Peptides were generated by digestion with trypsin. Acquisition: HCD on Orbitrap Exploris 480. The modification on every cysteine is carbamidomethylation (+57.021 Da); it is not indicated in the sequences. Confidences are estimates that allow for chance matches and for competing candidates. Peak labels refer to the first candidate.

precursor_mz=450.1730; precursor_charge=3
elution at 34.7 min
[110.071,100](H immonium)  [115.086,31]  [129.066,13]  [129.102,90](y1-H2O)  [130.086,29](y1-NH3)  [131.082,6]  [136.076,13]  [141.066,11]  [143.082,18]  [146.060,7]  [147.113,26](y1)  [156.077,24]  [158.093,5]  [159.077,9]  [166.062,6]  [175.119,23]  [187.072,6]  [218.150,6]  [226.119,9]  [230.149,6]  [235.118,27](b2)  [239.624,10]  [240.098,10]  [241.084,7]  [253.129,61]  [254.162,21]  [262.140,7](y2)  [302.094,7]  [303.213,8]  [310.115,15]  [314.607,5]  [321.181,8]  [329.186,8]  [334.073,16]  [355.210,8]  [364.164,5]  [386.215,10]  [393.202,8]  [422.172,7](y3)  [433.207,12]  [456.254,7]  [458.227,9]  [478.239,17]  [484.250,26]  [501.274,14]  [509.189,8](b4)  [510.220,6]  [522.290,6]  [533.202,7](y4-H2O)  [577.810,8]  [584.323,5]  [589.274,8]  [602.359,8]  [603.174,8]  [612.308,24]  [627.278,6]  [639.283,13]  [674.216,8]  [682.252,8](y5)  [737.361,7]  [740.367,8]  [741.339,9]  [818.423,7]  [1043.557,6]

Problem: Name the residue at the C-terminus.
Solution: Lysine [K].

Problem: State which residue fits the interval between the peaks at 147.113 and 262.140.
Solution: The interval measures 115.027 and matches aspartate (D), residue mass 115.027.

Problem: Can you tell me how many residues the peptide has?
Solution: 11 residues long.

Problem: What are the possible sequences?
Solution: HPCNASMECDK
Confidence: 0.99

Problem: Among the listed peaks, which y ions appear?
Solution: y1, y2, y3 and y5.